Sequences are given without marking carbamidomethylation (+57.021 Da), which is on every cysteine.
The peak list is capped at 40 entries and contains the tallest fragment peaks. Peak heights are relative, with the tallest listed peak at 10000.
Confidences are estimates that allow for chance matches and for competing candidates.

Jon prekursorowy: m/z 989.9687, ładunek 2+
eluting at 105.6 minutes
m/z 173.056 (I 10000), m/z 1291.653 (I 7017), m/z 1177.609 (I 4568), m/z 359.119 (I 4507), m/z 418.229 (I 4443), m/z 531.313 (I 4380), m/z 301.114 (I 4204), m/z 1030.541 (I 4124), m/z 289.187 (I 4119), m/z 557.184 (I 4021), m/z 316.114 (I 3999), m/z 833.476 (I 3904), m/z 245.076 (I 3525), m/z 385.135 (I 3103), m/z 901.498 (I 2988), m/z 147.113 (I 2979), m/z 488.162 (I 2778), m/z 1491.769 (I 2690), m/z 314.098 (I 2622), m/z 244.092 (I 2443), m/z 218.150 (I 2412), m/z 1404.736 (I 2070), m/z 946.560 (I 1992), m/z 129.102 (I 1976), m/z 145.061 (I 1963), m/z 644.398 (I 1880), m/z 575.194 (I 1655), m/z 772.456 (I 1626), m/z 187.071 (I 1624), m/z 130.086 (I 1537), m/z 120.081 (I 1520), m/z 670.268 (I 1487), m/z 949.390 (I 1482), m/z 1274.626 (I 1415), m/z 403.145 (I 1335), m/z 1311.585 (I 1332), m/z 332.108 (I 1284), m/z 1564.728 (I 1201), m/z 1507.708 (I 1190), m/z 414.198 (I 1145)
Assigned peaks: 120.08 -> F immonium | 129.10 -> y1-H2O+ | 130.09 -> y1-NH3+ | 145.06 -> a1+ | 147.11 -> y1+ | 173.06 -> b1+ | 187.07 -> internal-AD | 218.15 -> y2+ | 244.09 -> b2+ | 245.08 -> internal-DE | 289.19 -> y3+ | 314.10 -> internal-DES-H2O | 316.11 -> internal-ADE | 332.11 -> internal-DES | 359.12 -> b3+ | 403.15 -> internal-ADES | 418.23 -> y4+ | 488.16 -> b4+ | 531.31 -> y5+ | 557.18 -> b5-H2O+ | 575.19 -> b5+ | 644.40 -> y6+ | 670.27 -> b6-H2O+ | 772.46 -> y7+ | 901.50 -> y8+ | 949.39 -> b8+ | 1030.54 -> y9+ | 1177.61 -> y10+ | 1274.63 -> y11-NH3+ | 1291.65 -> y11+ | 1404.74 -> y12+ | 1491.77 -> y13+
Likeliest peptide: (+43.01)-EADESLNFEEQILEAAK (90%)
Formula: C84H131N21O34 | Calculated mass: 1977.9167 Da | Error: +3.1 ppm | Intensity explained: 84% | Source protein: Talin-1 (TLN1, Q9Y490) | Location: 2334-2350 | Organism: Homo sapiens | Precursor neutral mass: 1977.923 Da

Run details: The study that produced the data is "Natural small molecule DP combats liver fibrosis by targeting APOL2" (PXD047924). Sample source (organism): Homo sapiens. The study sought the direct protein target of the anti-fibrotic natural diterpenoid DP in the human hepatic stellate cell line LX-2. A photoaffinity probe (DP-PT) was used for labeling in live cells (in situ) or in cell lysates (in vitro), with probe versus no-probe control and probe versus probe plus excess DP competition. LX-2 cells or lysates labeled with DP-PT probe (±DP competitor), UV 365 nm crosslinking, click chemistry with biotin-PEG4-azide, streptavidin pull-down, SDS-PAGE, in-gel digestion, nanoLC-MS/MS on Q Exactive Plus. Recorded for this sample: strain: LX-2; material: hepatic stellate cells (live-cell labeling); comparison: 20 µM DP-PT probe versus 20 µM DP-PT probe plus 100 µM DP. The proteins underwent trypsin digestion. For these spectra the fragmentation method was HCD.